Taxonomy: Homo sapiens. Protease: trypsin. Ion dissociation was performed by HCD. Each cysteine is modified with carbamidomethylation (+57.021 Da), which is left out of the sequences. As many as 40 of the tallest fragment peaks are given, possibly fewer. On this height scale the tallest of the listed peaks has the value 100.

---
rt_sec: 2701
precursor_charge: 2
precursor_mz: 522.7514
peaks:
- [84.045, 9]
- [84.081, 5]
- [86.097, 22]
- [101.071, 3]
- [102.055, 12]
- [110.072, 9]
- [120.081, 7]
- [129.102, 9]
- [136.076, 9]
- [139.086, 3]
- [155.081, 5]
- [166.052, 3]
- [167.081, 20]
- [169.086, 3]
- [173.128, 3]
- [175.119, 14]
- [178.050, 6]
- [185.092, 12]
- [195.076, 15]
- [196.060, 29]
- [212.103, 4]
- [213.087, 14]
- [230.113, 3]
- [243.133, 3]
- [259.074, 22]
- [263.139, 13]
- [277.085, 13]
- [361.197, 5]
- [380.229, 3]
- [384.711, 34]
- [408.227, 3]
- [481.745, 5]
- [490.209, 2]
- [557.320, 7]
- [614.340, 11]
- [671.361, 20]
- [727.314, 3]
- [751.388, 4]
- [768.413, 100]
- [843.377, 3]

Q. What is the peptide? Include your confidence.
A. EM[+15.9949]PGGPVWR, firm, 99%

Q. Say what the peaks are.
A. 175.119 (y1), 361.197 (y2), 557.320 (y4), 614.340 (y5), 671.361 (y6), 768.413 (y7), 384.711 (y7²⁺), 277.085 (b2), 751.388 (y7-NH3), 213.087 (b2-CH4SO), 259.074 (b2-H2O), 102.055 (a1), 155.081 (internal PG), 212.103 (internal PGG), 84.045 (immonium E-H2O)

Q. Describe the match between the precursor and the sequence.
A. Error +2.3 ppm vs. calculated m/z 522.7502.

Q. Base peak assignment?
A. The m/z 768.413 peak is y7, meaning the last 7 residues (PGGPVWR), charge 1+.

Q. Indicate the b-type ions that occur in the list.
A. b2.

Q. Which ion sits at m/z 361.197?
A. m/z 361.197 is assigned as y2, that is, the last 2 residues (WR), charge 1+.